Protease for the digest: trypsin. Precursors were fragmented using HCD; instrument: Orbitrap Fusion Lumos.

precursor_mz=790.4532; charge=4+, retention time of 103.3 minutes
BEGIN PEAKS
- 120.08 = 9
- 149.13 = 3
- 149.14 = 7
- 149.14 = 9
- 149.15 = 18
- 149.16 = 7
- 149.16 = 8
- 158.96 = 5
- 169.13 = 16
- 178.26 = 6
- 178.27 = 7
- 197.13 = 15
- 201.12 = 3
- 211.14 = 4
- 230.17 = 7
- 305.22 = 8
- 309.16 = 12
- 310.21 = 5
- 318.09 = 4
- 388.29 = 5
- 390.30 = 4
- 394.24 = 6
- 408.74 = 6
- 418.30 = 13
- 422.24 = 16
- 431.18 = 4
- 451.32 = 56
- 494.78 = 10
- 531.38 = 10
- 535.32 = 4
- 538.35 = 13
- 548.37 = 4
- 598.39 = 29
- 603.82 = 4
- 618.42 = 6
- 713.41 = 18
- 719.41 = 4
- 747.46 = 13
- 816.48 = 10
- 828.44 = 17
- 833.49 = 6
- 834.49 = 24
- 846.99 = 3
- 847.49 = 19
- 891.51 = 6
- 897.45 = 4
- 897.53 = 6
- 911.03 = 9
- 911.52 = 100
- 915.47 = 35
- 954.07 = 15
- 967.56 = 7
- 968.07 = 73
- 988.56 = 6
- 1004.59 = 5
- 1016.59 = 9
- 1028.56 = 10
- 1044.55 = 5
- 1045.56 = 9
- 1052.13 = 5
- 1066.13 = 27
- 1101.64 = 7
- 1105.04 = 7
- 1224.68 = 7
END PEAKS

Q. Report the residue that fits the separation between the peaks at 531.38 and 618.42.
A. Delta = 87.04; match: serine (S) (residue mass 87.03).

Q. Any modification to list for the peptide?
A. Yes. On the peptide: a TMTpro tag on the N-terminus and a TMTpro tag on K23.

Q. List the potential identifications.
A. [+304.2071]-ILSESPPPARLDIQLPVISDDFK[+304.2071], 0.99

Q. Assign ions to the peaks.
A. imm(F) 120.08, internal PV-CO 169.13, internal PV 197.13, internal LS 201.12, internal LP 211.14, intact tag 305.22, internal LPV 310.21, internal SDD 318.09, a1 390.30, b1 418.30, internal ISDD 431.18, y1 451.32, b2 531.38, y2 598.39, b3 618.42, y3 713.41, b4 747.46, b5-H2O 816.48, y4 828.44, b5 834.49, b13(2+) 847.49, b14(2+) 911.52, y5 915.47, b15(2+) 968.07, b16(2+) 1016.59, y6 1028.56, b17(2+) 1066.13, y8 1224.68

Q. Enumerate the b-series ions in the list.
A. b1, b2, b3, b4, b5, b13, b14, b15, b16 and b17.

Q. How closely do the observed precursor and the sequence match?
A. theoretical_mz=790.4544; error=-1.5 ppm.

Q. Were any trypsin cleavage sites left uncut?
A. After R10; 1 in total.

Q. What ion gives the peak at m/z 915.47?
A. That's y5 at m/z 915.47, in other words the last 5 residues (SDDFK), charge 1+.